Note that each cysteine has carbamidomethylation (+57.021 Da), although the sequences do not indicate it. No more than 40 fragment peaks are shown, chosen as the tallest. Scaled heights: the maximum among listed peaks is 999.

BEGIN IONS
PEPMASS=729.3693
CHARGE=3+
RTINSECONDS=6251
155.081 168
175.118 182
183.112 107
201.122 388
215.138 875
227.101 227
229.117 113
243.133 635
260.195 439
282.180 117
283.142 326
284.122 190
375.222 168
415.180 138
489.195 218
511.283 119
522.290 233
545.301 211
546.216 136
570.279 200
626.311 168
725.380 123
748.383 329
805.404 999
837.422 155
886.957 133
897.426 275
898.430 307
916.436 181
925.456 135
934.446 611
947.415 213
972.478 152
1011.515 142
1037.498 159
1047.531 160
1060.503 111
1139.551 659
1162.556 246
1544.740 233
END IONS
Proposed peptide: IEGDVKGPEVDIEGPEFDIK
How sure: 0.99
PTMs: none | Calculated monoisotopic mass: 2185.0790 Da | Mass error: +3.2 ppm | Share of listed intensity explained: 75% | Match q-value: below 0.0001 | Protein: AHNAK nucleoprotein (AHNAK, A0A671VWS5) | Taxon: Sparus aurata | Measured neutral mass: 2185.086 Da
Fragment ions:
m/z 805.404: y7
m/z 215.138: a2
m/z 1139.551: b11
m/z 243.133: b2
m/z 934.446: y8
m/z 260.195: y2
m/z 201.122: internal EV-CO
m/z 748.383: y6
m/z 897.426: b17-H2O++
m/z 1162.556: y10
m/z 522.290: y4
m/z 1544.740: y14
m/z 227.101: internal PE
m/z 489.195: internal PEFD
m/z 570.279: b11++
m/z 284.122: internal GPE
m/z 916.436: y8-H2O
m/z 155.081: internal GP
m/z 375.222: y3
m/z 1047.531: y9
m/z 972.478: y18++
m/z 415.180: b4
m/z 925.456: b9
m/z 229.117: internal EV

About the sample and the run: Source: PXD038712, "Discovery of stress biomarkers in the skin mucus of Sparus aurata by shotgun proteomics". Material from Sparus aurata was analysed. Conditions of this sample: material: skin mucus; treatment: hypoxia. Proteins were cut into peptides with trypsin. Instrument for these spectra: Q Exactive.